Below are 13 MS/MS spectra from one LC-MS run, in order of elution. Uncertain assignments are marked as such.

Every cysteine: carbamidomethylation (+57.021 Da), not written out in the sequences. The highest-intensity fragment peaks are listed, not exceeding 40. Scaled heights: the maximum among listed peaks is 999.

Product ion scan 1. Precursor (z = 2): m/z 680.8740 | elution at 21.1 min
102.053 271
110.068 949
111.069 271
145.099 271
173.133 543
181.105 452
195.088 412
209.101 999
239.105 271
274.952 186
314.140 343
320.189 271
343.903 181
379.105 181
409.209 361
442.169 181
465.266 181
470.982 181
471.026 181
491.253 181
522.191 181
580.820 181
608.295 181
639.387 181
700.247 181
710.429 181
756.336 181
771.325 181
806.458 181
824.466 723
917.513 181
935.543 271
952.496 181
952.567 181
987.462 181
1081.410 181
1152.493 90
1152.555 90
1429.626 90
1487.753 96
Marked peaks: y5 (639.387), y6 (710.429), y7 (824.466), y8 (952.567), y10++ (580.820), b4 (409.209), y7-H2O (806.458), y8-NH3 (935.543), a2 (173.133), int. QNA (314.140), H immonium (110.068)
Peptide call: SIAHQNAHTIIR
Conf.: 90%
Mods: none

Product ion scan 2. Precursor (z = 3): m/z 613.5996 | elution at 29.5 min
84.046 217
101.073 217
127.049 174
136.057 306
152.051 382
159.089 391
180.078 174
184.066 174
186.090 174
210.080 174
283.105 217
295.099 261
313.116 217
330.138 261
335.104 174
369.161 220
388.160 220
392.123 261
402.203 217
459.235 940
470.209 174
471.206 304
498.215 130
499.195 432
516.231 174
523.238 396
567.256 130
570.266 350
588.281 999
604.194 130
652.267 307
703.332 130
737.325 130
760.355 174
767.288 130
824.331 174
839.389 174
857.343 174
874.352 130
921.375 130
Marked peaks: y5 (523.238), y6 (652.267), y7 (767.288), y8 (824.331), b3 (330.138), b4 (516.231), y5-CH4SO (459.235), y6-CH4SO (588.281), b3-NH3 (313.116), b4-H2O (498.215), b4-NH3 (499.195), a1 (101.073), int. SNW (388.160), E-H2O immonium (84.046), W immonium (159.089)
Peptide call: QSNWLSGQNGDEGGSM(+15.99)R
Conf.: 90%
Mods: oxidation on M16

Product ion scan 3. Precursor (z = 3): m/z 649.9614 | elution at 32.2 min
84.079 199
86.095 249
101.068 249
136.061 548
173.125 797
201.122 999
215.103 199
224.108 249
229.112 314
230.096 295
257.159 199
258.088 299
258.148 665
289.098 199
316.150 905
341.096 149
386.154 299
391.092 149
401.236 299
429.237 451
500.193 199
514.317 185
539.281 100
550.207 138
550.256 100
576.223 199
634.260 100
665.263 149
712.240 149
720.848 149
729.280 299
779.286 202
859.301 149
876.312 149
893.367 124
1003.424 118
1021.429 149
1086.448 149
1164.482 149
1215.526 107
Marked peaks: y5 (665.263), y6 (779.286), y7 (893.367), y8 (1021.429), b2 (201.122), b3 (316.150), b4 (429.237), y2-H2O (257.159), y2-NH3 (258.148), y7-NH3 (876.312), y8-H2O (1003.424), a2 (173.125), a4 (401.236), int. VD (215.103), int. PC-CO (230.096), int. PC (258.088), int. CQ (289.098), int. QPC (386.154), int. DCD (391.092), int. PCQN (500.193), K-NH3 immonium (84.079), L/I immonium (86.095)
Peptide call: TVDLIQPCQNNDCDQK
Conf.: 90%
Mods: only the fixed ones

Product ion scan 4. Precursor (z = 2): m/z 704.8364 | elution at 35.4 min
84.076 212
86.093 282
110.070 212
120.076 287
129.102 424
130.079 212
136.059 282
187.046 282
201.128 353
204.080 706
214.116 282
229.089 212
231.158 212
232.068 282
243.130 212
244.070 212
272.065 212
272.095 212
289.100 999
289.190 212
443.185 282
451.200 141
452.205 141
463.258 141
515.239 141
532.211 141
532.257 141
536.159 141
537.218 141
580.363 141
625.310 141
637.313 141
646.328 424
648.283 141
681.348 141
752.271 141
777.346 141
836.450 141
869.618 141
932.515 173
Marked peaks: y3 (289.190), y6 (646.328), b2 (232.068), b3 (289.100), y1-H2O (129.102), y2-NH3 (201.128), b5-H2O (532.211), a2 (204.080), int. NNVD (443.185)
Peptide call: CAGFNNVDLEAAK
Conf.: 90%
Mods: only the fixed ones

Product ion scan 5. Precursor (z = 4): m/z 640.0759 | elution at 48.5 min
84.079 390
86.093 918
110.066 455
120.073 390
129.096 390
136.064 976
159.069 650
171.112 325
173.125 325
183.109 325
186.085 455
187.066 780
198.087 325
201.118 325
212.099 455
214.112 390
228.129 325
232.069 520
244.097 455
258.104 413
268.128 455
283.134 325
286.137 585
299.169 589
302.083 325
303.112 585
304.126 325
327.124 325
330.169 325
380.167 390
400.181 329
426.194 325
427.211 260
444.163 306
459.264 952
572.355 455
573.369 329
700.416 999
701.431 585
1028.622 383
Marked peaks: y4 (459.264), y5 (572.355), y6 (700.416), y9 (1028.622), b2 (187.066), b3 (286.137), b3-H2O (268.128), int. DAG (244.097), int. QLG (299.169), int. AAC (303.112), y6 isotope (701.431)
Peptide call: GEVVNAACAVDAGSIDQTVQLGQVR
Conf.: 90%
Mods: only the fixed ones

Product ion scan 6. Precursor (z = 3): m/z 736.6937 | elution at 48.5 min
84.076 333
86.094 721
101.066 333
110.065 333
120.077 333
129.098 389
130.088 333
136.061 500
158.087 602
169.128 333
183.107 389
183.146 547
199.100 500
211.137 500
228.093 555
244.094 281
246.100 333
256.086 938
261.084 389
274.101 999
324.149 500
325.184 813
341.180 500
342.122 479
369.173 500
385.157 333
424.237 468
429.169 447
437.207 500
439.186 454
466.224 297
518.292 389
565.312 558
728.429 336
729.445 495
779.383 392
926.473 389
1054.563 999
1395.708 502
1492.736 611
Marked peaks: y4 (565.312), y6 (779.383), y8 (1054.563), y11 (1395.708), y12 (1492.736), b3 (274.101), y1-NH3 (130.088), b3-H2O (256.086), b4-H2O (369.173), a3 (246.100), int. PPED (439.186), L/I immonium (86.094)
Peptide call: DGTLISEPPEDFQVDRFDK
Conf.: 90%
Mods: none

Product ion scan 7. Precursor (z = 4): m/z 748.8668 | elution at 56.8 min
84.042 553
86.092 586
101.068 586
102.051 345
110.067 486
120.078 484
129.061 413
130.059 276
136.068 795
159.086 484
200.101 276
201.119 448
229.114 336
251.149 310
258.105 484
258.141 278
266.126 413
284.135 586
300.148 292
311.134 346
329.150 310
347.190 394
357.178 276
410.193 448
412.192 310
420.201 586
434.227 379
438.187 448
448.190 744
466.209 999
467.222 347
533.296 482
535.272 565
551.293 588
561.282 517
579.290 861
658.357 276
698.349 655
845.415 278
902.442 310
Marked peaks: y3 (347.190), y4 (434.227), y5 (535.272), y6 (698.349), y7 (845.415), y8 (902.442), b3 (329.150), b4 (466.209), b5 (579.290), y2-H2O (258.141), b3-H2O (311.134), b4-H2O (448.190), b5-H2O (561.282), b6-H2O (658.357), a5 (551.293), int. AAG (200.101), int. GAEV (357.178), int. FYT (412.192)
Peptide call: EAQHIPWQAAGAEVIVECTGFYTSAEK
Conf.: 90%
Mods: only the fixed ones

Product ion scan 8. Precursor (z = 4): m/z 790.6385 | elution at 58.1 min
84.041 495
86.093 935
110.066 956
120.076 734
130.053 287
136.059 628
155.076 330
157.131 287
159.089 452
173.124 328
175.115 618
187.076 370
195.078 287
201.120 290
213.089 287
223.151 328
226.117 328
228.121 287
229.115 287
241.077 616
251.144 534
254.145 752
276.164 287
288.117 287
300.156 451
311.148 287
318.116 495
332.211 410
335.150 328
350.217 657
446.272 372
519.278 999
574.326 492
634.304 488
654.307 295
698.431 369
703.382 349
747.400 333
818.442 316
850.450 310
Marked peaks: y1 (175.115), y2 (335.150), y4 (519.278), y5 (634.304), y6 (747.400), y7 (818.442), b3 (350.217), y2-NH3 (318.116), b3-H2O (332.211), b4-H2O++ (223.151), int. TDA (288.117), int. ALD (300.156)
Peptide call: VLHIGDSFFVHSEQLDTTDAEALDALCR
Conf.: 90%
Mods: only the fixed ones

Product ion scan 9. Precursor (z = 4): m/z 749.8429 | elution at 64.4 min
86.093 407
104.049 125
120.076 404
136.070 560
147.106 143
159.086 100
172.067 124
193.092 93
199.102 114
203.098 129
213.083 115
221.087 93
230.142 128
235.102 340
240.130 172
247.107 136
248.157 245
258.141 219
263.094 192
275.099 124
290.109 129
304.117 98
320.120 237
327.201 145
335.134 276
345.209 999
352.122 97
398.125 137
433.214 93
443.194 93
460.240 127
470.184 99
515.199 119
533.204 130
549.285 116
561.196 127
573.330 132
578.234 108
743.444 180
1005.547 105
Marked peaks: y2 (248.157), y3 (345.209), y4 (460.240), y5 (573.330), y7 (743.444), y9 (1005.547), b6 (578.234), y2-H2O (230.142), y3-H2O (327.201), b5-NH3 (398.125), b6-NH3 (561.196), int. GNY (335.134), int. IDFG (433.214)
Peptide call: AGDGNYGYNAATEEYGNMIDFGILDPTK
Conf.: 90%
Mods: none

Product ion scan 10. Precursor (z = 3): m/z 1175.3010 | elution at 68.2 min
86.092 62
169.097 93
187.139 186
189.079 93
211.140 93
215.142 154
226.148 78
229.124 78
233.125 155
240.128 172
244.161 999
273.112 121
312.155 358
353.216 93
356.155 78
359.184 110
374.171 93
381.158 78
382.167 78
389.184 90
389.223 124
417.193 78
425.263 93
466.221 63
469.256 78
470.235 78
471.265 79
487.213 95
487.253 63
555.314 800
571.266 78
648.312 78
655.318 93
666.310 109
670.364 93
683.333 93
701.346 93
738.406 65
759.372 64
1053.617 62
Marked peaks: y2 (244.161), y3 (359.184), y5 (555.314), b2 (215.142), b7 (701.346), b7-H2O (683.333), a2 (187.139), int. AP (169.097), int. IP (211.140), int. PVD (312.155), int. PAAI (353.216), int. TSGQ (374.171), int. LGSM (389.184)
Peptide call: TIATENAPAAIGPYVQGVDLGSMIITSGQIPVDPK
Conf.: 60%

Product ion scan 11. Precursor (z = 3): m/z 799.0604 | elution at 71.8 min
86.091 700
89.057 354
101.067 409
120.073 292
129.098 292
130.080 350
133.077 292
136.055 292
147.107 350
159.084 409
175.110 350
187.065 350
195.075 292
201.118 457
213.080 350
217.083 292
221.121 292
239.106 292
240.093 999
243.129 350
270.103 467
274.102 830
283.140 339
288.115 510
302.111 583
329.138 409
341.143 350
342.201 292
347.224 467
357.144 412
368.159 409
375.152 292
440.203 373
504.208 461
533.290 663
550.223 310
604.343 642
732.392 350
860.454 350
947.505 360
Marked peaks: y1 (147.107), y3 (347.224), y5 (533.290), y6 (604.343), y7 (732.392), y8 (860.454), y9 (947.505), b3 (274.102), b4 (375.152), b4-H2O (357.144), b5-H2O (504.208), int. GET (288.115), int. DLL (342.201), int. TFWD (550.223)
Peptide call: SGETFWDLLEQAASQQAGETVK
Conf.: 90%
Mods: none

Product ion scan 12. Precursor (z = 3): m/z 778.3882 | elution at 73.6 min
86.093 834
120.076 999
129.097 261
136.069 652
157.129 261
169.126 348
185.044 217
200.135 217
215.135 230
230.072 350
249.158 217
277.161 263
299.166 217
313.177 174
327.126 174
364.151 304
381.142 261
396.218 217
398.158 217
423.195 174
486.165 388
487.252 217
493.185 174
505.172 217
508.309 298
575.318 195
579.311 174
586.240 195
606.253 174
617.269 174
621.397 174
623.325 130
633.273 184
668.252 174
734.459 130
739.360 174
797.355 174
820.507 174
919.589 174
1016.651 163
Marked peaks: y4 (508.309), y5 (621.397), y7 (820.507), y8 (919.589), y9 (1016.651), b2 (230.072), b3 (327.126), b4 (398.158), b4-NH3 (381.142)
Peptide call: DNPAYFEEFFGPVAQIYVVK
Conf.: 90%
Mods: none

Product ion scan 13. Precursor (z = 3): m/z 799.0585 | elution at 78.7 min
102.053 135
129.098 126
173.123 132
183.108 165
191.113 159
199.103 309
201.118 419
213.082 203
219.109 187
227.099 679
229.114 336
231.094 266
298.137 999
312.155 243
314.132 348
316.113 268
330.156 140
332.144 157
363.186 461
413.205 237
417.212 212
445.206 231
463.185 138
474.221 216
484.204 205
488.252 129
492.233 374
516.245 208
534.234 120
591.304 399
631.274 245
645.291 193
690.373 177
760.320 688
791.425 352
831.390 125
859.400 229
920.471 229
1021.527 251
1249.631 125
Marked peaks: y11 (1249.631), b2 (229.114), b7 (760.320), a1 (102.053), a2 (201.118)
Peptide call: EVGDDMLLTATDVLSIESAMER
Conf.: 60%
Alternatives: LSCYVGSNEVMNCPRVRPEK, probability 10%
More than one peptide fits the precursor and some of the fragments.
Likely interfering peptide: ADPEAFAEDVVEVTETVVESEK, 3+, precursor 798.39. Ions: y3 (363.186), b5 (484.204), y4 (492.233), y5 (591.304), b6 (631.274), y6 (690.373), y7 (791.425)

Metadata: Phosphoproteomic-style LC-MS/MS runs of what is probably Klebsiella pneumoniae, with peptides enriched by hydroxy acid-modified metal oxide chromatography (HAMMOC). Runs include enriched samples, a precipitate fraction and a magA-labelled sample set, each in duplicate. Digestion was done with trypsin.